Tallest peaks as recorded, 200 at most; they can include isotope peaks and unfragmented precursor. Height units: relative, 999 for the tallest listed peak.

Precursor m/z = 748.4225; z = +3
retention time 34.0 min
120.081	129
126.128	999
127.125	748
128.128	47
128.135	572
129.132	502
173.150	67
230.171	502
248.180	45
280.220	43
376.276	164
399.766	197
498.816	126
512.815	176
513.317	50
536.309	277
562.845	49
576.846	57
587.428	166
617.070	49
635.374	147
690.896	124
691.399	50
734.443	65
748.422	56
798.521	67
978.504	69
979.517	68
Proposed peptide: (+229.16)-K(+229.16)PNPEQLDEVVC(+57.02)K(+229.16)
Posterior probability: 99%
PTMs: a TMT 6/10/11-plex tag on the N-terminus, a TMT 6/10/11-plex tag on K1, carbamidomethylation on C12 and a TMT 6/10/11-plex tag on K13
Molecular formula: C90[13C]12H170N21[15N]3O29S
Calculated monoisotopic mass: 2242.2600 Da
Precursor mass error: -6.4 ppm
Bond coverage: 10 of 12
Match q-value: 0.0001
Protein: Collagen alpha-1(VI) chain (col6a1, A0AB32U3A8)
Residues: 791-803
Protein's organism: Danio rerio
Labelled peaks: reporter ion 126.128 | reporter ion 127.125 | reporter ion 128.128 | reporter ion 128.135 | reporter ion 129.132 | cleaved tag 230.171 | y1 376.276 | b3++ 399.766 | b5++ 512.815 | b5++ 13C 513.317 | y2 536.309 | b6++ 576.846 | b1 587.428 | y3 635.374 | b8++ 690.896 | b8++ 13C 691.399 | y4 734.443 | prec+++ 748.422 | b3 798.521 | y6 978.504

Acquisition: Taxon: Danio rerio. Conditions of this sample: material: liver; time: 21 days exposure. Protease: trypsin. The mass spectrometer used for acquisition was Q Exactive.